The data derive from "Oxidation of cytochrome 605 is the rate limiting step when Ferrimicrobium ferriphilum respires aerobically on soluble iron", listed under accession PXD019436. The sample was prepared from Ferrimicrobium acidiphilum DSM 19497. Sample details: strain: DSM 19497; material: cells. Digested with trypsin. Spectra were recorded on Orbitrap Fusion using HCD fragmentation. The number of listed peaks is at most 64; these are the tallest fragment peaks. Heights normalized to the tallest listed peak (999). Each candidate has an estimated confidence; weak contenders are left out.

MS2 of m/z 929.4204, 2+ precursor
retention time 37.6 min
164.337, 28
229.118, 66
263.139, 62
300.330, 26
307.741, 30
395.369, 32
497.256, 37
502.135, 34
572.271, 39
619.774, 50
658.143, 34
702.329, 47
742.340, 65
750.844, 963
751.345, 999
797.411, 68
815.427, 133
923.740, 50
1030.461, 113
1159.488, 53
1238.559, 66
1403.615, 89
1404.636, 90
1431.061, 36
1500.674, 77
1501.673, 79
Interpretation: VEEPPFETPDGYPHPF
Match probability: 90%
Modified residues: none; Elemental formula: C88H116N18O27; Precursor mass error: +0.3 ppm; Share of listed intensity explained: 77%; Source protein: Glutathione import ATP-binding protein GsiA (gsiA2, A0A0D8FYC1); Residues: 300-315; Species: Ferrimicrobium acidiphilum; Measured neutral mass: 1856.826 Da; Order not shown by the fragments: V1-E2, P5-F6, T8-Y12, P13-H14, P15-F16
Matched peaks: 229.118: b_2, 263.139: y_2, 497.256: y_4, 572.271: internal-PPFET, 750.844: y_13 2+, 751.345: y_13 2+ M+1, 1030.461: y_9, 1159.488: y_10, 1403.615: y_12, 1500.674: y_13, 1501.673: y_13 M+1